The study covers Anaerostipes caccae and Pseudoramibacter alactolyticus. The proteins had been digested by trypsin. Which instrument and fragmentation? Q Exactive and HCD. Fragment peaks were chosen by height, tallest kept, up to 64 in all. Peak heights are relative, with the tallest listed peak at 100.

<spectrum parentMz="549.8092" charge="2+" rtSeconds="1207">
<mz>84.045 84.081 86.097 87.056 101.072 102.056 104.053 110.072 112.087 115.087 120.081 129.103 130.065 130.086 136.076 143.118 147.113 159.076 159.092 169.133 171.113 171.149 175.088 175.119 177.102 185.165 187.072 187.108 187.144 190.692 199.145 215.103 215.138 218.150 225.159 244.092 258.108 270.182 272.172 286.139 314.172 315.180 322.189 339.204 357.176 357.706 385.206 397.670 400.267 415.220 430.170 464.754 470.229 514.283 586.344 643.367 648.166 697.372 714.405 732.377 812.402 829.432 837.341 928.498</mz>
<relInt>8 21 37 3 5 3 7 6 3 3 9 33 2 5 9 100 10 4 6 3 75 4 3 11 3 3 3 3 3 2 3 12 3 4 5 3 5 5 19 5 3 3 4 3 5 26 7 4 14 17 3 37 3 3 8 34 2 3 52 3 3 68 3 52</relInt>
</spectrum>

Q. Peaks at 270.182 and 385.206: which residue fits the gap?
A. Here the gap is 115.024, a match for aspartate (D) with its residue mass of 115.027.

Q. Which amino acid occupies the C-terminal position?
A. R, arginine.

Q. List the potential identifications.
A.
1. AVVDAGWKPR, confident, 99%

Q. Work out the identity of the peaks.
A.
- 84.081: imm K-NH3
- 112.087: imm R-NH3
- 143.118: a2
- 159.076: internal DA-CO
- 159.092: imm W
- 171.113: b2
- 171.149: internal VV-CO
- 175.119: y1
- 187.072: internal DA
- 187.108: internal VD-CO
- 199.145: internal VV
- 215.103: internal VD
- 244.092: internal DAG
- 270.182: b3
- 272.172: y2
- 286.139: internal VDA
- 314.172: internal VVD
- 315.180: internal WK
- 322.189: y5++
- 357.706: y6++
- 385.206: b4
- 400.267: y3
- 415.220: y7++
- 430.170: internal DAGW
- 464.754: y8++
- 514.283: y9++
- 586.344: y4
- 643.367: y5
- 697.372: y6-NH3
- 714.405: y6
- 812.402: y7-NH3
- 829.432: y7
- 928.498: y8

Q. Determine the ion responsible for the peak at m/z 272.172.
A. Ion y2 is the peak at m/z 272.172: the last 2 residues (PR), charge 1+.

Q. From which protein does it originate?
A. Electron transfer flavoprotein FAD-binding domain protein (etfA, B0M9M9, Anaerostipes caccae), residues 260 to 269.

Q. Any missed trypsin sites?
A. No site was missed.